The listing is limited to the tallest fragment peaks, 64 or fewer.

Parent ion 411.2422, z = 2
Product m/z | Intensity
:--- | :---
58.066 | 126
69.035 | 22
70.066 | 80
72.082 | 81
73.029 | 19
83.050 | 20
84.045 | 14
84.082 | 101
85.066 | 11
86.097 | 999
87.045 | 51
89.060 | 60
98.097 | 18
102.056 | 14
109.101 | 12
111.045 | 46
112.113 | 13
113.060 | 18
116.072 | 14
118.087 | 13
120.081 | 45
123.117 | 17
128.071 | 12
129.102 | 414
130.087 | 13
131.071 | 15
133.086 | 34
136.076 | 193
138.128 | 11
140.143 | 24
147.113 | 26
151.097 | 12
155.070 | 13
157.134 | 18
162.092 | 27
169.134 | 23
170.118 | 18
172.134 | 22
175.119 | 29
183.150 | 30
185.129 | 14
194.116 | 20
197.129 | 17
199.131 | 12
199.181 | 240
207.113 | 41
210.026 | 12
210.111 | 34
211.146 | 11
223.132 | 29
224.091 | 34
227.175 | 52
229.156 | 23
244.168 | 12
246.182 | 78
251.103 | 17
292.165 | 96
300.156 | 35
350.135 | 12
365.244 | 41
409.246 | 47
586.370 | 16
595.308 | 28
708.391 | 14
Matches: {"LLADYKV": 0.98}
Elemental formula: C39H64N8O11
Calculated monoisotopic mass: 820.4695 Da
Share of listed intensity explained: 56%
Cleavages seen: 5 of 6
Species: Mycolicibacterium smegmatis
Neutral mass: 820.470 Da
Peak identities:
72.08	imm. V
84.08	imm. K-NH3
86.10	imm. L/I
118.09	y(1)
136.08	imm. Y
157.13	internal-LA-CO
185.13	internal-LA
199.18	a(2)
227.18	b(2)
229.16	y(2)-NH3
246.18	y(2)
292.17	internal-YK
300.16	internal-LAD
350.14	internal-ADY
409.25	y(3)
595.31	y(5)
708.39	y(6)

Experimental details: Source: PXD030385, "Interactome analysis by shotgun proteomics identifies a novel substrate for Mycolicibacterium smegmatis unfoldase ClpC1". Sample origin: Mycolicibacterium smegmatis MC2 155. Sample conditions: strain: MC2155; treatment: anti-FLAG co-immunoprecipitation. Protease used: trypsin. Measured on Q Exactive.